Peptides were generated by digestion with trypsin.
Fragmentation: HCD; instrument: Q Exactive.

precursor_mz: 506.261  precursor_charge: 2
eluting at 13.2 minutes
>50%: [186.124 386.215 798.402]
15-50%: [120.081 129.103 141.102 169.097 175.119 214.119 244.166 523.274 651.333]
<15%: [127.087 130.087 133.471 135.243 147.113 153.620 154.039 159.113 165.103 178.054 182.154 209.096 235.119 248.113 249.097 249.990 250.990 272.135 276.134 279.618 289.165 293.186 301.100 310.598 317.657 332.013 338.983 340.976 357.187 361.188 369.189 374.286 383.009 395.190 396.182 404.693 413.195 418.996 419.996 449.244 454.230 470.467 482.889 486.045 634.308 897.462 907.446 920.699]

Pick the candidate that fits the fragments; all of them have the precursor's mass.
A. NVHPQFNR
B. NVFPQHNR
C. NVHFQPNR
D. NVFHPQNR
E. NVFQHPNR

E; NVFQHPNR. Compare the matched b and y ions: 6 for A, 8 for B, 7 for C, 8 for D and 10 for E.

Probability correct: 99%
Fragment matches:
m/z 120.081: imm(F)
m/z 175.119: y1
m/z 186.124: a2
m/z 214.119: b2
m/z 235.119: int HP
m/z 272.135: y2-NH3
m/z 276.134: int FQ
m/z 289.165: y2
m/z 317.657: y5-NH3²⁺
m/z 361.188: b3
m/z 369.189: y3-NH3
m/z 386.215: y3
m/z 413.195: int FQH
m/z 449.244: y7²⁺
m/z 523.274: y4
m/z 634.308: y5-NH3
m/z 651.333: y5
m/z 798.402: y6
m/z 897.462: y7